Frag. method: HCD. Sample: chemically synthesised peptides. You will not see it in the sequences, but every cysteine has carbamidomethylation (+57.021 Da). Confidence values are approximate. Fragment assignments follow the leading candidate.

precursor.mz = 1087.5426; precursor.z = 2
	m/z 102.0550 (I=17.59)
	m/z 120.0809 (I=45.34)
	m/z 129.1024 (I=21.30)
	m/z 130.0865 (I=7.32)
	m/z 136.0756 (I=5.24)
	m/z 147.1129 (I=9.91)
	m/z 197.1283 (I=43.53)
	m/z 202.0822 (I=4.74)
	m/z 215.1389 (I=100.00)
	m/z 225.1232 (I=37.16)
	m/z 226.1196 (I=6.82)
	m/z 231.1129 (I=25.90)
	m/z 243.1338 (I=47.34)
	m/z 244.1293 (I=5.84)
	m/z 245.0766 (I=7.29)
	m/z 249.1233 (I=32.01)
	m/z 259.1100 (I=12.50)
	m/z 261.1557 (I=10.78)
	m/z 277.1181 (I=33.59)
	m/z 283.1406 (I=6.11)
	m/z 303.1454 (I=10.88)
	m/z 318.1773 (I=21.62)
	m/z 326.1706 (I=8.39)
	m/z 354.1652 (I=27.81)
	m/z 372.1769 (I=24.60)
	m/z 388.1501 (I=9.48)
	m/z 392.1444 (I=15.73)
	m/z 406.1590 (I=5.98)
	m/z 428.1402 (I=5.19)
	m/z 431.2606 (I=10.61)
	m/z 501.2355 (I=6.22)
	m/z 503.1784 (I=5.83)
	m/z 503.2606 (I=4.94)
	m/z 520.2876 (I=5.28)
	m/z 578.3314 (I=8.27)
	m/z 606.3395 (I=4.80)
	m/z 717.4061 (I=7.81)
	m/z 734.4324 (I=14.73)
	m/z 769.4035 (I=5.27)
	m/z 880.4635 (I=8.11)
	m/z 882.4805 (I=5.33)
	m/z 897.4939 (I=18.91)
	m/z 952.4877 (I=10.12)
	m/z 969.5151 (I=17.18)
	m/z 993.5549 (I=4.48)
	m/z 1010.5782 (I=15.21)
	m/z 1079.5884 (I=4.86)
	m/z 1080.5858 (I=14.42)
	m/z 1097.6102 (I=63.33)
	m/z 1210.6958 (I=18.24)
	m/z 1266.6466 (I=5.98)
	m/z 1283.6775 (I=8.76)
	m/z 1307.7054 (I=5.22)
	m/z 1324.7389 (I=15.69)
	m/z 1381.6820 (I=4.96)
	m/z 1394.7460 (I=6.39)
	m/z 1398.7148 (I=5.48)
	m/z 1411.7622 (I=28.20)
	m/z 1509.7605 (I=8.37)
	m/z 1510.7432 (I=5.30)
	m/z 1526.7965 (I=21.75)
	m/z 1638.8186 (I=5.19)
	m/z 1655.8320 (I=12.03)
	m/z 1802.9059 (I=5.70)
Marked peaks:
147.11: y1 +K
261.16: y2 +N
318.18: y3 +G
431.26: y4 +L
578.33: y5 +F
734.43: y6 +R
897.49: y7 +Y
1010.58: y8 +L
1097.61: y9 +S
1210.70: y10 +I
1324.74: y11 +N
1411.76: y12 +S
1526.80: y13 +D
1655.83: y14 +E
1802.91: y15 +F
243.13: b2 +EL
372.18: b3 +E
129.10: y1-H2O
130.09: y1-NH3
244.13: y2-NH3
717.41: y6-NH3
880.46: y7-NH3
993.55: y8-NH3
1080.59: y9-NH3
1307.71: y11-NH3
1394.75: y12-NH3
1509.76: y13-NH3
1638.82: y14-NH3
225.12: b2-H2O
354.17: b3-H2O
501.24: b4-H2O
102.06: a1
215.14: a2
202.08: internal-SN
245.08: internal-ED
249.12: internal-EF-CO
259.11: internal-EF-H2O
277.12: internal-EF
388.15: internal-EFE-H2O
392.14: internal-FED
406.16: internal-EFE
520.29: internal-SLYR
120.08: imm F
136.08: imm Y
Putative peptide: ELEFEDSNISLYRFLGNK
Match confidence: 99%
Modified residues: none
Calculated mass: 2173.0691 Da
Error: +0.7 ppm
Explained intensity: 80%
Backbone bonds with an ion: 16 of 17